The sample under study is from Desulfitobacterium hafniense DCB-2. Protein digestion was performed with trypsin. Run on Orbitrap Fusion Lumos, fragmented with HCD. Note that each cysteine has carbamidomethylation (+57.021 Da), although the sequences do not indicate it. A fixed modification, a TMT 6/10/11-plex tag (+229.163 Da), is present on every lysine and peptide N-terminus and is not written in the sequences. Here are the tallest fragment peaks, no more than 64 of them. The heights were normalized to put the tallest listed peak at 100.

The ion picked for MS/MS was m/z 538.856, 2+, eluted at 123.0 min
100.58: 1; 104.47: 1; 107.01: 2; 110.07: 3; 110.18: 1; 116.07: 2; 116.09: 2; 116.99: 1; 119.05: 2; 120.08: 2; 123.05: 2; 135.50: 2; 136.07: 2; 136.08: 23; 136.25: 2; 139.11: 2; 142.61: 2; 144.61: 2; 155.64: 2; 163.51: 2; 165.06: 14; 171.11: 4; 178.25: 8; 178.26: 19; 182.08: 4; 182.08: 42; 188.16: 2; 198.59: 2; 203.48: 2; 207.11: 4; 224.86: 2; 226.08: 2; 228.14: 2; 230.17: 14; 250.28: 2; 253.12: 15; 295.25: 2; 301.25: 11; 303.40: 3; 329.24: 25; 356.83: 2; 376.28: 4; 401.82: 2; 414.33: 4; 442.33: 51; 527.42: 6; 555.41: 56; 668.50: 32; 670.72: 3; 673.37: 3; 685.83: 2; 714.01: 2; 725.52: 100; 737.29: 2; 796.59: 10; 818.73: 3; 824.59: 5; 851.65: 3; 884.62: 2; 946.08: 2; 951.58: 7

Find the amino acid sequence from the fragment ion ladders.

The precursor ion (m/z 538.856, charge 2+) has a neutral mass of 1075.697 Da.

Reading the b ions from the N-terminus, with a proton (1.007) as the start:
b1 329.24: +328.23 = V with the terminal +229.16
b2 442.33: +113.09 = L/I
b3 555.41: +113.08 = L/I
b4 668.50: +113.09 = L/I
b5 725.52: +57.02 = G
b6 824.59: +99.07 = V
MH+ minus water minus the last b ion: 234.10 = possibly A + Y, or F + S, or H + P (order not shown)

These steps get as far as VLLLGV<234.10>, leaving the gaps open. Read L as L or I.

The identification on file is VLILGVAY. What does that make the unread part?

234.10 Da is AY, whose residues add up to 234.100.
Total: 1075.684 Da calculated, 1075.697 Da from the precursor.

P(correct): 99%
What each peak is:
  136.08 imm(Y)
  171.11 internal LG
  182.08 y1
  228.14 internal GVA
  230.17 cleaved tag
  253.12 y2
  301.25 a1
  329.24 b1
  414.33 a2
  442.33 b2
  527.42 a3
  555.41 b3
  668.50 b4
  725.52 b5
  796.59 a6
  824.59 b6